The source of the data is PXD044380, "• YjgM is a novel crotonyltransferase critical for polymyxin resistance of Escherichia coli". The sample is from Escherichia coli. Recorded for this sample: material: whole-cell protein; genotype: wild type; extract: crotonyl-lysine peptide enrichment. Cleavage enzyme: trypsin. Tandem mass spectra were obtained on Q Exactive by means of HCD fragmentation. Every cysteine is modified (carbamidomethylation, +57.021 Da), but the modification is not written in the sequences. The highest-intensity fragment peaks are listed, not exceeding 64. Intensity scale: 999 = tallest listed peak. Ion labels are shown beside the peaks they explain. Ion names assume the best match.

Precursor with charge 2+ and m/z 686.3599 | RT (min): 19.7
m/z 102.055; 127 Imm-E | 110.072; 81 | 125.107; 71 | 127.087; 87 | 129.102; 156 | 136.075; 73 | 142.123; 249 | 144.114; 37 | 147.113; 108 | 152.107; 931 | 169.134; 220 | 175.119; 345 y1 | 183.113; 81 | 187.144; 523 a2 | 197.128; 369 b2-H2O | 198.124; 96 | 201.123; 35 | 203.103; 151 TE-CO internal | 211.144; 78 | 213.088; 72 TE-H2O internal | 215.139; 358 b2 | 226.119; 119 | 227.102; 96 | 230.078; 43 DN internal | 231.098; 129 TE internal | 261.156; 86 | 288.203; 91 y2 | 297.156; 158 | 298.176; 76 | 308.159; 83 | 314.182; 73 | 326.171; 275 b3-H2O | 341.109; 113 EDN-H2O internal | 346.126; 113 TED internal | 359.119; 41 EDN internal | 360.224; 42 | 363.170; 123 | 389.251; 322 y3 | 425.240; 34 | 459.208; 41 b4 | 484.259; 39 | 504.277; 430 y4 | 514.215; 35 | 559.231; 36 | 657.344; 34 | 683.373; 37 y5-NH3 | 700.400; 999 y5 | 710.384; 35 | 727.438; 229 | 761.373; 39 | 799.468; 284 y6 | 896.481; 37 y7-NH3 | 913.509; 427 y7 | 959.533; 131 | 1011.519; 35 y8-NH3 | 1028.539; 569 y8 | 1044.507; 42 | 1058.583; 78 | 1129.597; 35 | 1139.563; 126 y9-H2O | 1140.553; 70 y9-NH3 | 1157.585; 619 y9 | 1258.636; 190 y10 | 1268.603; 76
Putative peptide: LTEDNVK(cr)DTLR
ID confidence: almost certain
Modified residues: crotonylation on K7; Elemental formula: C58H98N16O22; Monoisotopic mass: 1370.7042 Da; Mass error: +0.8 ppm; Matched intensity: 63%; Bond coverage: 10 of 10; From protein: Signal recognition particle protein (ffh, P0AGD9); Species: Escherichia coli; Precursor neutral mass: 1370.705 Da